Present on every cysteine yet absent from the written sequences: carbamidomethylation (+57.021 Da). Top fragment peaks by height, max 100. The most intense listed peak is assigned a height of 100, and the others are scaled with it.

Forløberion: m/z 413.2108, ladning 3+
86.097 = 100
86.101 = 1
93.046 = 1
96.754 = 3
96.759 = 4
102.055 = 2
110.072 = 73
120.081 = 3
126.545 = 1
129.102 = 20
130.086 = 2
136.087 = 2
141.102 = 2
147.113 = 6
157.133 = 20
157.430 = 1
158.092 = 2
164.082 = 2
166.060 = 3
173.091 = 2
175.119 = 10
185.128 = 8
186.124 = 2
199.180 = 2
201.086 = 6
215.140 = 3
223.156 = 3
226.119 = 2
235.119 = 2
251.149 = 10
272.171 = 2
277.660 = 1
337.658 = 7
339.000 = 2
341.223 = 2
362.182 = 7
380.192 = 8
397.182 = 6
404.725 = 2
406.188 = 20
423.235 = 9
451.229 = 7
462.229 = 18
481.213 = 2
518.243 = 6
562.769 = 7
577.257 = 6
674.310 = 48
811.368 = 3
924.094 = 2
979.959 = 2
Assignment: LAEIHPDSAER
Confidence: very strong, 99%
Elemental formula: C52H84N16O19
Calculated mass: 1236.6099 Da
Intensity explained: 82%
Cleavages seen: 7 of 10
Protein match: SH3 domain-containing protein (TRIADDRAFT_59818, B3S6I6)
Location: 1247-1257
Precursor neutral mass: 1236.611 Da
Ions assigned:
| m/z | ion |
|---|---|
| 86.097 | imm L/I |
| 102.055 | imm E |
| 110.072 | imm H |
| 157.133 | a2 |
| 158.092 | y1-NH3 |
| 173.091 | int AE-CO |
| 175.119 | y1 |
| 185.128 | b2 |
| 201.086 | int AE |
| 223.156 | int IH-CO |
| 235.119 | int HP |
| 251.149 | int IH |
| 337.658 | y6++ |
| 362.182 | int EIH-H2O |
| 380.192 | int EIH |
| 397.182 | y7-H2O++ |
| 406.188 | y7++ |
| 451.229 | int AEIH |
| 462.229 | y4 |
| 518.243 | y9-H2O++ |
| 562.769 | y10++ |
| 577.257 | y5 |
| 674.310 | y6 |
| 811.368 | y7 |

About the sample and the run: The sample originates from Trichoplax sp. H2. Conditions of this sample: material: whole animals. The protein sample was treated with trypsin for digestion. Instrument: Q Exactive (fragmentation by HCD).